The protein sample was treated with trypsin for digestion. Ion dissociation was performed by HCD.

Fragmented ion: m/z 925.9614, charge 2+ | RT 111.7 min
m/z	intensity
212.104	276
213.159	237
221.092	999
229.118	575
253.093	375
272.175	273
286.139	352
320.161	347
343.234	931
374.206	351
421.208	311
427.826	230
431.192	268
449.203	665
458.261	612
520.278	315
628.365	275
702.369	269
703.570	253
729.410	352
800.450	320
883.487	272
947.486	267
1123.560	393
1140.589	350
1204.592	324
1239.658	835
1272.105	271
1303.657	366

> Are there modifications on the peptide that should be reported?
Yes, the peptide carries oxidation on M9.

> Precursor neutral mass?
M = (m/z − 1.00728) × 2 = 1849.908 Da.

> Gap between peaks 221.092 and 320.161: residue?
Spacing 99.069 -> valine (V), residue mass 99.068.

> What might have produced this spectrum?
YGVEVVQEM(ox)ATGIDPVK
Conf.: 0.99
Next best: none found

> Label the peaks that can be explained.
b2+: 221.092
VE internal: 229.118
GVE internal: 286.139
b3+: 320.161
y3+: 343.234
a4+: 421.208
b4-H2O+: 431.192
b4+: 449.203
y4+: 458.261
y6+: 628.365
y7+: 729.410
y8+: 800.450
y9-CH4SO+: 883.487
y9+: 947.486
y11-CH4SO+: 1140.589
y11+: 1204.592
y12-CH4SO+: 1239.658
y12+: 1303.657

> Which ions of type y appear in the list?
y3, y4, y6, y7, y8, y9, y11 and y12.

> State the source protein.
Sulfide dehydrogenase, flavoprotein subunit (fccB-1, Q8KDN1), residues 103 to 119.